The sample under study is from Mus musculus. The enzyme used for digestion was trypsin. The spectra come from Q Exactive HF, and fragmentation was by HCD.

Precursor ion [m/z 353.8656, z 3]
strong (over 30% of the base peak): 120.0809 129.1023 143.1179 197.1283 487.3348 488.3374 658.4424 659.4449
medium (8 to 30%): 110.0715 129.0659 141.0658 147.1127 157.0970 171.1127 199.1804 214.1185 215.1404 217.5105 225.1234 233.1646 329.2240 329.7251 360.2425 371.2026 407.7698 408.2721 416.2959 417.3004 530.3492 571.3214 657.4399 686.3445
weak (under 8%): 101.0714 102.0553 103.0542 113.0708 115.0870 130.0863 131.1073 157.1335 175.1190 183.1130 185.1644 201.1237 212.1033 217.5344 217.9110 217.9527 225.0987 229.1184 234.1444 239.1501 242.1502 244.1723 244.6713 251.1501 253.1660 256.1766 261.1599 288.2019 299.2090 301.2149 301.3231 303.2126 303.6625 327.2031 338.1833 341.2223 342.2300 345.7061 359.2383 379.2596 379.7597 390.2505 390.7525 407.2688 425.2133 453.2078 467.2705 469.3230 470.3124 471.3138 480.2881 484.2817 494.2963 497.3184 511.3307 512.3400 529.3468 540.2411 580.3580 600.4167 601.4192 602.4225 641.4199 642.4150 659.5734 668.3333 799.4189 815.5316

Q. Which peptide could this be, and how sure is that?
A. {"FLIDSIHSK": "very high, 99%"}

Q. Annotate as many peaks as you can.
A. 110.0715 [H immonium] | 120.0809 [F immonium] | 129.1023 [y1-H2O] | 130.0863 [y1-NH3] | 147.1127 [y1] | 233.1646 [a2] | 234.1444 [y2] | 261.1599 [b2] | 371.2026 [y3] | 484.2817 [y4] | 571.3214 [y5] | 668.3333 [y6-H2O] | 686.3445 [y6] | 799.4189 [y7]
Further peaks fit a co-eluting peptide: ELGVGLALRK [z=3] - 303.2126 [y2] | 416.2959 [y3] | 487.3348 [y4] | 600.4167 [y5] | 657.4399 [y6]